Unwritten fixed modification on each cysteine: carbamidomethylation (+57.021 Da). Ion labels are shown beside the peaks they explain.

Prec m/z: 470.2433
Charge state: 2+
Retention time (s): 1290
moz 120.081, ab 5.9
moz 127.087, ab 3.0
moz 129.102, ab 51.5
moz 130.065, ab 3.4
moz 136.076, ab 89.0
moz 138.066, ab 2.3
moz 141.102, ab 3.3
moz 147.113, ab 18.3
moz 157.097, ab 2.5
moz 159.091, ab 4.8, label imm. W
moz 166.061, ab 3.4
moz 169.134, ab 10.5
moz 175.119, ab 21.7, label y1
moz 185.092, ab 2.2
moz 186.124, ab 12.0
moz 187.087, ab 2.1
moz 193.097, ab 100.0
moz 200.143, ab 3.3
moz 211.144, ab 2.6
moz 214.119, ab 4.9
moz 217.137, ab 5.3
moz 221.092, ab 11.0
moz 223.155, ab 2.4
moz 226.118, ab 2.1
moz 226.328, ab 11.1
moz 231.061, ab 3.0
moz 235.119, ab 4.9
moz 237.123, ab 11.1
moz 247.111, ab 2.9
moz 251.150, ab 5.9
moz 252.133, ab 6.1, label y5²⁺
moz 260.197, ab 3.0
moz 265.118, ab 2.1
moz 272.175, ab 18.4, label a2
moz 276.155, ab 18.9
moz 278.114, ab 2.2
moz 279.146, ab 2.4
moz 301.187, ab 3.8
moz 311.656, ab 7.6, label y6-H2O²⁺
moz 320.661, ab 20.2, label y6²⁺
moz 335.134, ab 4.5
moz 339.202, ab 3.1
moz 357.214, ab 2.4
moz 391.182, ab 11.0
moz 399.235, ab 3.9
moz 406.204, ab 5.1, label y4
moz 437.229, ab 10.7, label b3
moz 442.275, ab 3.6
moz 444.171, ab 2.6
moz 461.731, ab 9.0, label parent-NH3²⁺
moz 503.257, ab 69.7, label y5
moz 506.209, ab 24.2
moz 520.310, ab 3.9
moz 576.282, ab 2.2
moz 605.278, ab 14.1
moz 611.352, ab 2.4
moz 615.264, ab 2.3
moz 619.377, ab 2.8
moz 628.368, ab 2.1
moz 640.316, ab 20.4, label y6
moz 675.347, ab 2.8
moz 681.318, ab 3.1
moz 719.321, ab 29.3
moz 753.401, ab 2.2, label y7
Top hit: WIHPSSGR
Match confidence: 99%
PTMs: none
Molecular formula: C42H62N14O11
Matched intensity: 27%
Bonds covered: 5 of 7
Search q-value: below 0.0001
Source protein: Adenylate kinase 4, mitochondrial (Ak4, Q9WUS0)
Organism: Rattus norvegicus
Order taken from the database: S5-G7

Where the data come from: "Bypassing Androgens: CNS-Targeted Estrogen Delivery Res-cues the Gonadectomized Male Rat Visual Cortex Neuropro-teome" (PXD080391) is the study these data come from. The sample analysed here came from Rattus norvegicus. Protein digestion was performed with trypsin. The data come from Orbitrap Exploris 480.